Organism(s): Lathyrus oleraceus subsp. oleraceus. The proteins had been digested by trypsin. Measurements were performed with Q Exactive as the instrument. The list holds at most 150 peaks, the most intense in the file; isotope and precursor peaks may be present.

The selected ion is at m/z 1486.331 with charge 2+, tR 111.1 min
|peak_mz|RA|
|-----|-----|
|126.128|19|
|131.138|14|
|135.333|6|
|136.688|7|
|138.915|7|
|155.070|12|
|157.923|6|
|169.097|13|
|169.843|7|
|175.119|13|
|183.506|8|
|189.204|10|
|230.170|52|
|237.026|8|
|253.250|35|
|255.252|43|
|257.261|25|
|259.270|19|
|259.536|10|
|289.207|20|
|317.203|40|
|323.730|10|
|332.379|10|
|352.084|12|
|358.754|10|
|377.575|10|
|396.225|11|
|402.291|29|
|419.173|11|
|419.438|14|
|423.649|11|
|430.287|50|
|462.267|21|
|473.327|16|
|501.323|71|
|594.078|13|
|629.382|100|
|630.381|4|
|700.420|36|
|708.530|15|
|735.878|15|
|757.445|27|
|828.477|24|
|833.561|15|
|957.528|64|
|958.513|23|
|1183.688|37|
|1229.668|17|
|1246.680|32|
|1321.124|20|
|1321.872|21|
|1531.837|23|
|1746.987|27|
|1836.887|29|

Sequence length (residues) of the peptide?
26 residues in total.

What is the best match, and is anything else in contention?
[+229.1629]-SLAQAGAEILVGTWVPALNIFESSLR, secure

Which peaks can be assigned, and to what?
126.13 -> reporter, 131.14 -> reporter, 169.10 -> internal-PA, 175.12 -> y1, 230.17 -> intact tag, 289.21 -> a1, 317.20 -> b1, 396.23 -> internal-PALN, 402.29 -> a2, 430.29 -> b2, 462.27 -> y4, 473.33 -> a3, 501.32 -> b3, 629.38 -> b4, 630.38 -> b4 iso1, 700.42 -> b5, 757.45 -> b6, 828.48 -> b7, 957.53 -> b8, 1183.69 -> b10, 1246.68 -> y11, 1531.84 -> y13

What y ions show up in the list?
y1, y4, y11 and y13.

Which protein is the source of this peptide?
Enoyl-[acyl-carrier-protein] reductase [NADH], chloroplastic (KIW84_034698, A0A9D4Y040, Pisum sativum), residues 112 to 137.

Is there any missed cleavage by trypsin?
It has none.

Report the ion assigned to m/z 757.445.
Peak at m/z 757.445, assigned b6: the first 6 residues (SLAQAG), charge 1+.